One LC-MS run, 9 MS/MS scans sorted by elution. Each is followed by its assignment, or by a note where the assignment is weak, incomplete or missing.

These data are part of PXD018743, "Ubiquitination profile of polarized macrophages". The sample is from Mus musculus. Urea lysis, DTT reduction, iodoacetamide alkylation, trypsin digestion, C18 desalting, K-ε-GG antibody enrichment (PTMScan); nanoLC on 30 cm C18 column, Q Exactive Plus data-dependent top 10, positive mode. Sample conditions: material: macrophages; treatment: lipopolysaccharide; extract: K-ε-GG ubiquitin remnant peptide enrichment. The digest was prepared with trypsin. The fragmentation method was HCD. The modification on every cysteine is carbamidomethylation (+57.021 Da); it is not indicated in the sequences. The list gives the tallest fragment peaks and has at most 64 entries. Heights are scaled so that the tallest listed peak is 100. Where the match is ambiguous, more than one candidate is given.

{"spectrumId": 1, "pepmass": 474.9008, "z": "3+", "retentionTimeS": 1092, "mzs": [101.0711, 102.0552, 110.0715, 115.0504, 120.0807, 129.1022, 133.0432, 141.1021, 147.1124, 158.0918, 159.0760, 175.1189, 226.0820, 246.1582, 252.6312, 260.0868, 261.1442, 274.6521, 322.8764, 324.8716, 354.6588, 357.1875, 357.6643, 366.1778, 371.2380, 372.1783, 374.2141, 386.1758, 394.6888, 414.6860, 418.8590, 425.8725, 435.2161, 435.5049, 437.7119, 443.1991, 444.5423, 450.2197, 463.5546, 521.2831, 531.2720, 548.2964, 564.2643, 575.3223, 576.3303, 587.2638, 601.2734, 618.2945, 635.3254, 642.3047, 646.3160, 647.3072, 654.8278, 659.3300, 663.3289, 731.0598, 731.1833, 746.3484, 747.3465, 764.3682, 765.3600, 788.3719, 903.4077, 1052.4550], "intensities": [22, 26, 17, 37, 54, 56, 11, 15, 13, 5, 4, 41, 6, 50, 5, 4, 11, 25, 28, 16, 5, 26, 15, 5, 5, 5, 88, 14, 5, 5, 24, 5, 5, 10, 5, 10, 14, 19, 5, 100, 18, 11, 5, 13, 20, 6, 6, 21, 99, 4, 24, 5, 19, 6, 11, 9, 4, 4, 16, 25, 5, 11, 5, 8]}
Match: KK[GG]CQENFQAR - probable, 95%
Molecular formula: C58H95N21O19S
Intensity explained: 59%
Source protein: Serine protease FAM111A (Fam111a, Q9D2L9)
Precursor neutral mass: 1421.681 Da
Interpreted peaks: y4+ 521.2831 | y5+ 635.3254 | y3+ 374.2141 | immonium F 120.0807 | y2+ 246.1582 | y1+ 175.1189 | y3-NH3+ 357.1875 | immonium E 102.0552 | y6+ 764.3682 | immonium Q 101.0711 | y5-NH3+ 618.2945 | b3+ 531.2720 | y6-NH3+ 747.3465 | b5-NH3++ 386.1758 | immonium C(cam) 133.0432 | b5+ 788.3719 | y4++ 261.1442 | b6-NH3++ 443.1991 | y8+ 1052.4550 | b4+ 659.3300 | b5++ 394.6888 | y7-H2O++ 437.7119 | y1-NH3+ 158.0918 | y4-NH3++ 252.6312 | b2+ 371.2380 | b4-NH3+ 642.3047

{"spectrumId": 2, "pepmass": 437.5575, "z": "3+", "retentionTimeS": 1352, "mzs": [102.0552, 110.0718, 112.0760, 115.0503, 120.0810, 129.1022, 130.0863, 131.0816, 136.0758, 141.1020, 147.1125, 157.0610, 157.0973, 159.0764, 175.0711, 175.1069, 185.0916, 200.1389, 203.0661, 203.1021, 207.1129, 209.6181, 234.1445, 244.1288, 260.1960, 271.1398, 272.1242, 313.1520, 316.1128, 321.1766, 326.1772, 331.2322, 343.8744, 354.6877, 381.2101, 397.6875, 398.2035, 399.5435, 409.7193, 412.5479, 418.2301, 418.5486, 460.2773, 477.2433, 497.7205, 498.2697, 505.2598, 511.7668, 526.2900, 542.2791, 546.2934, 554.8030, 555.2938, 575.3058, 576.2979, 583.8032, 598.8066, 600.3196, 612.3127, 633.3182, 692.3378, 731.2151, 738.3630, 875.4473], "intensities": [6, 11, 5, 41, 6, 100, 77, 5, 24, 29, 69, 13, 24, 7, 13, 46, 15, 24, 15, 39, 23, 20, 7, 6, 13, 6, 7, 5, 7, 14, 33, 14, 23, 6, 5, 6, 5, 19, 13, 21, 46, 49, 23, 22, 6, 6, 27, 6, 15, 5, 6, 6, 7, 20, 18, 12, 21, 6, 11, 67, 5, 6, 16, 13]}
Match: SDKK[GG]YDEAIK - likely, 65%; SDK[GG]KYDEAIK - unlikely, 30%
These differ only in where the modification sits.
Precursor neutral mass: 1309.651 Da
Interpreted peaks, taking the likeliest candidate: y1-H2O+ 129.1022 | y1-NH3+ 130.0863 | y1+ 147.1125 | immonium Y 136.0758 | y4+ 460.2773 | y5+ 575.3058 | y6+ 738.3630 | b2+ 203.0661 | y3+ 331.2322 | y2+ 260.1960 | a2+ 175.0711 | y9++ 612.3127 | b4-H2O+ 555.2938 | int. DEA 316.1128 | y8-NH3++ 546.2934 | immonium E 102.0552 | y8++ 554.8030 | b3-H2O+ 313.1520

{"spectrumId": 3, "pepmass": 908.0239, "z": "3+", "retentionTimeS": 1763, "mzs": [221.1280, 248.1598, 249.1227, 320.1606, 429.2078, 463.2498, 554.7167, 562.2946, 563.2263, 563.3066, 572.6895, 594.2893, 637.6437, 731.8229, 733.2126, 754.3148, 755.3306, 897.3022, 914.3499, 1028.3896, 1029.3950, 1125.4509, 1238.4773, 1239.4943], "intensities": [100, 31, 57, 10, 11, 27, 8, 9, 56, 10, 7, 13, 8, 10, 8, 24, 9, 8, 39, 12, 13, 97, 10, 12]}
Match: TFAK[GG]DGGCCGGSGNNPNCCMSQTK - probable, 90%
Molecular formula: C103H164N36O41S5
Intensity explained: 88%
Source protein: Xanthine dehydrogenase/oxidase (Xdh, Q00519)
Precursor neutral mass: 2721.050 Da
Interpreted peaks: a2+ 221.1280 | y9+ 1125.4509 | b2+ 249.1227 | y9++ 563.2263 | y7+ 914.3499 | y2+ 248.1598 | y4+ 463.2498 | y6+ 754.3148 | y8+ iso1 1029.3950 | y5+ 594.2893 | y8+ 1028.3896 | y10+ 1239.4943 | int. AK[GG]D 429.2078 | b3+ 320.1606 | b4+ 562.2946 | y9-NH3++ 554.7167

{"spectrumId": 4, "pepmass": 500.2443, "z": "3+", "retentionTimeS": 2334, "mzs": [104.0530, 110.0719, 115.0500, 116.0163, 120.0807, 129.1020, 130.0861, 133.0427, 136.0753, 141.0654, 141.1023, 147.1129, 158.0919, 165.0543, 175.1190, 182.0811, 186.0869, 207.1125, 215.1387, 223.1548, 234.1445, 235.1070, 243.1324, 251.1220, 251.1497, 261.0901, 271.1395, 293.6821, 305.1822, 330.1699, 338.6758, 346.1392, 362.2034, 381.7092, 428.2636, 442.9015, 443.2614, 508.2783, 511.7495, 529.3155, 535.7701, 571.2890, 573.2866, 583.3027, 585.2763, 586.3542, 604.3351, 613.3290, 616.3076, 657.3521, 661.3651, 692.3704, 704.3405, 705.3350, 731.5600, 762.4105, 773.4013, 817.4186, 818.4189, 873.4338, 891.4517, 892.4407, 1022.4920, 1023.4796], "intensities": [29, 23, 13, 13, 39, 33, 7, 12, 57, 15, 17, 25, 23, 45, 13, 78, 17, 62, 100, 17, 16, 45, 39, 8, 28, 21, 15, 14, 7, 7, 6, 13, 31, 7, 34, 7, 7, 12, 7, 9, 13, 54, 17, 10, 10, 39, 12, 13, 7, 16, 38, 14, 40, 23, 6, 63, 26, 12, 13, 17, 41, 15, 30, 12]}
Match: LESFMETGK[GG]GASK - confident, 99%
Molecular formula: C63H103N17O23S
Intensity explained: 36%
Source protein: Interferon-inducible double-stranded RNA-dependent protein kinase activator A (Prkra, Q9WTX2)
Precursor neutral mass: 1497.711 Da
Interpreted peaks: a2+ 215.1387 | y7+ 762.4105 | y8+ 891.4517 | b2+ 243.1324 | immonium F 120.0807 | y6+ 661.3651 | y1-H2O+ 129.1020 | y4+ 362.2034 | y9+ 1022.4920 | immonium M 104.0530 | y1+ 147.1129 | y8-H2O+ 873.4338 | y2+ 234.1445 | y5+ 604.3351 | y9++ 511.7495 | y1-NH3+ 130.0861 | y7++ 381.7092 | y3+ 305.1822

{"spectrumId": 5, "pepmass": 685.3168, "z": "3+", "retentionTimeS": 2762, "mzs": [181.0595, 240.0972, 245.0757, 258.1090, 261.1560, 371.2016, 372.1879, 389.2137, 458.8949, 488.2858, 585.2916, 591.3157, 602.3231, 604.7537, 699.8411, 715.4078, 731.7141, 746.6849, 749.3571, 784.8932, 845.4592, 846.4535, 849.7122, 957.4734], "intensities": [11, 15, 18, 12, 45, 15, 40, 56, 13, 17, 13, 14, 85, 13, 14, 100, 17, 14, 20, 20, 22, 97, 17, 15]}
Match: M[Oxidation]SMK[GG]EVDEQMLNVQNK - possible, 55%; MSM[Oxidation]K[GG]EVDEQMLNVQNK - unlikely, 35%
These differ only in where the modification sits.
Precursor neutral mass: 2052.929 Da
Interpreted peaks, taking the likeliest candidate: y6+ 715.4078 | y7+ 846.4535 | y5+ 602.3231 | y3+ 389.2137 | y2+ 261.1560 | y3-NH3+ 372.1879 | int. DE 245.0757 | y4+ 488.2858 | y8-NH3+ 957.4734 | y3-H2O+ 371.2016 | int. EQ-H2O 240.0972 | b9++ 604.7537 | y5-NH3+ 585.2916 | int. EQ 258.1090

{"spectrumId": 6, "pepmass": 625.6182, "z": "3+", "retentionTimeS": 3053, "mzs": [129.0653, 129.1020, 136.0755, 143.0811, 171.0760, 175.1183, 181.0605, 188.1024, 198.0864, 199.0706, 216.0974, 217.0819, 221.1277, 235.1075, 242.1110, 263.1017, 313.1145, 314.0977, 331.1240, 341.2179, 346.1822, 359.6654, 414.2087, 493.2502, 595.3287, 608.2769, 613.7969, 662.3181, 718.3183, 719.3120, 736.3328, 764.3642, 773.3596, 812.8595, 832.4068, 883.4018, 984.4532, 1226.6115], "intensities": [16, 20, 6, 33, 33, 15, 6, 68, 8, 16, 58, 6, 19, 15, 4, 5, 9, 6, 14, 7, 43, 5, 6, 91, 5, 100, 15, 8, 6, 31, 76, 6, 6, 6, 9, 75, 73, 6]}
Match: NTDFGNK[GG]TFQDFGNR - confident, 99%
Molecular formula: C80H115N25O28
Intensity explained: 80%
Source protein: Receptor-transporting protein 4 (Rtp4, Q9ER80)
Precursor neutral mass: 1873.833 Da
Interpreted peaks: y5+ 608.2769 | y4+ 493.2502 | y6+ 736.3328 | y7+ 883.4018 | y8+ 984.4532 | a2+ 188.1024 | b2+ 216.0974 | y3+ 346.1822 | y6-NH3+ 719.3120 | b2-NH3+ 199.0706 | y9++ 613.7969 | int. DF-CO 235.1075 | y1+ 175.1183 | b3+ 331.1240 | b3-H2O+ 313.1145 | b2-H2O+ 198.0864 | b3-NH3+ 314.0977 | int. GNK[GG] 414.2087 | int. TD 217.0819 | y6-H2O+ 718.3183 | int. DF 263.1017 | y6-H2O++ 359.6654

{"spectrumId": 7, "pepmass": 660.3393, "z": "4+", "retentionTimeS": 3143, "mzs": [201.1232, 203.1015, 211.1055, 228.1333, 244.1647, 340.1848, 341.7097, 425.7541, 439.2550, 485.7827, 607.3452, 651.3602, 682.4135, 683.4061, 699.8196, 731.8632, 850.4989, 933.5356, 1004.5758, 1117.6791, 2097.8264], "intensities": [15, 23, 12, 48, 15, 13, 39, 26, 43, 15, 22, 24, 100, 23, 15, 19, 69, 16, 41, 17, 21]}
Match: VQYK[GG]SNCKPSTFAYPAPLEVPK - unlikely, 35%; VQYKSNCK[GG]PSTFAYPAPLEVPK - unlikely, 25%; another sequence or form - possible, 40%
These differ only in where the modification sits.
Precursor neutral mass: 2637.328 Da
Interpreted peaks, taking the likeliest candidate: y6+ 682.4135 | y8+ 850.4989 | b2+ 228.1333 | int. PLEV 439.2550 | y6++ 341.7097 | y8++ 425.7541 | int. PAPLEV 607.3452 | y2+ 244.1647 | int. PLE 340.1848 | b2-NH3+ 211.1055

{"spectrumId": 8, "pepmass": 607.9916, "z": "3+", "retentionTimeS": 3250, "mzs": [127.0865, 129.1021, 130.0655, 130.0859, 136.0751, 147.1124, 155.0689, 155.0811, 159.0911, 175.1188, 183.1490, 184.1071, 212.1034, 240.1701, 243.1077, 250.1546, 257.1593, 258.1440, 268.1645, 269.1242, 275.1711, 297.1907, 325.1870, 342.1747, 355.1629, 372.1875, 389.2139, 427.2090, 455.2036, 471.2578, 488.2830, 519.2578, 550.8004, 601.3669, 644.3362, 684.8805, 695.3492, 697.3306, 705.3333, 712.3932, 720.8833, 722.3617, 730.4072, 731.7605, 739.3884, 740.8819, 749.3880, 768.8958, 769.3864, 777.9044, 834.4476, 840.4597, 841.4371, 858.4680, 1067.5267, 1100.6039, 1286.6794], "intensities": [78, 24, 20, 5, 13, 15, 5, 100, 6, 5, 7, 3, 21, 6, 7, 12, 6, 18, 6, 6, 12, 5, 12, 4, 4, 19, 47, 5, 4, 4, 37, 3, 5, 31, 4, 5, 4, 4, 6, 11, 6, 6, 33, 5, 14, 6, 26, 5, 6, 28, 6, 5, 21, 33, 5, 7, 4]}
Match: GPLGPNWK[GG]QELVNQK - confident, 99%
Molecular formula: C81H128N24O24
Intensity explained: 87%
Source protein: Phosphatidylinositol transfer protein alpha isoform (Pitpna, P53810)
Precursor neutral mass: 1820.953 Da
Interpreted peaks: b2+ 155.0811 | a2+ 127.0865 | y3+ 389.2139 | y4+ 488.2830 | y7+ 858.4680 | y6+ 730.4072 | y5+ 601.3669 | y12++ 777.9044 | y11++ 749.3880 | y1-H2O+ 129.1021 | int. PN 212.1034 | y7-NH3+ 841.4371 | y3-NH3+ 372.1875 | y2-NH3+ 258.1440 | y1+ 147.1124 | b4+ 325.1870 | y2+ 275.1711 | b3-H2O+ 250.1546 | y6-H2O+ 712.3932 | int. NQ 243.1077 | y8+ 1100.6039 | y13++ 834.4476 | a3+ 240.1701 | int. GPN 269.1242 | b7+ 722.3617 | y11-NH3++ 740.8819 | immonium W 159.0911 | b7-NH3+ 705.3333 | y2-H2O+ 257.1593 | y12-NH3++ 769.3864 | b3+ 268.1645 | y8++ 550.8004 | y7-H2O+ 840.4597 | y1-NH3+ 130.0859 | y12-H2O++ 768.8958 | a4+ 297.1907 | y9+ 1286.6794 | int. GPNW 455.2036 | y4-NH3+ 471.2578 | int. VNQ 342.1747 | b6-NH3+ 519.2578 | int. PN-CO 184.1071

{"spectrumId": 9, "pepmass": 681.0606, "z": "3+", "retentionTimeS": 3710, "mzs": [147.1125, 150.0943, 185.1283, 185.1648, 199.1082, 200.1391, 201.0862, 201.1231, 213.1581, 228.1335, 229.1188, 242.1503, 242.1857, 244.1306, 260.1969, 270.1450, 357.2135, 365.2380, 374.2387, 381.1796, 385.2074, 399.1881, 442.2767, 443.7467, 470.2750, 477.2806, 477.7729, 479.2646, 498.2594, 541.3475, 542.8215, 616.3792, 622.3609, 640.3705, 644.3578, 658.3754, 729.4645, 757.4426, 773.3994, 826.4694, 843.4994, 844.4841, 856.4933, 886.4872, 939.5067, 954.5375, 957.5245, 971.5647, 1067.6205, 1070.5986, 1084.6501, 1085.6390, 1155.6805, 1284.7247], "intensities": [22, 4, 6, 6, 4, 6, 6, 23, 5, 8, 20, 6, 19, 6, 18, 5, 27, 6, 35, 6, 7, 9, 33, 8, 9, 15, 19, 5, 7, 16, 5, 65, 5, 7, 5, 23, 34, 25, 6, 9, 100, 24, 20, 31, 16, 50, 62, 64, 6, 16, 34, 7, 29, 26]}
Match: IKDLSTVEALQNLK[GG]NLK - confident, 99%
Molecular formula: C89H157N25O29
Intensity explained: 81%
Source protein: Acidic leucine-rich nuclear phosphoprotein 32 family member E (Anp32e, P97822)
Precursor neutral mass: 2040.160 Da
Interpreted peaks: y6+ 843.4994 | y4+ 616.3792 | y7+ 971.5647 | b9+ 957.5245 | y7-NH3+ 954.5375 | y3+ 374.2387 | y5+ 729.4645 | y8+ 1084.6501 | b8+ 886.4872 | y9+ 1155.6805 | b3+ 357.2135 | y10+ 1284.7247 | b7+ 757.4426 | int. LS 201.1231 | b6+ 658.3754 | y1+ 147.1125 | int. DL 229.1188 | y7-NH3++ 477.7729 | b2+ 242.1857 | y2+ 260.1969 | b10+ 1070.5986 | b9-H2O+ 939.5067 | y6-NH3+ 826.4694 | b8++ 443.7467 | int. NL 228.1335 | b6-H2O+ 640.3705 | int. LQ 242.1503 | int. NL-CO 200.1391 | y8-NH3+ 1067.6205 | int. KD 244.1306 | y5++ 365.2380 | int. EA 201.0862 | int. AL 185.1283 | b9++ 479.2646 | y8++ 542.8215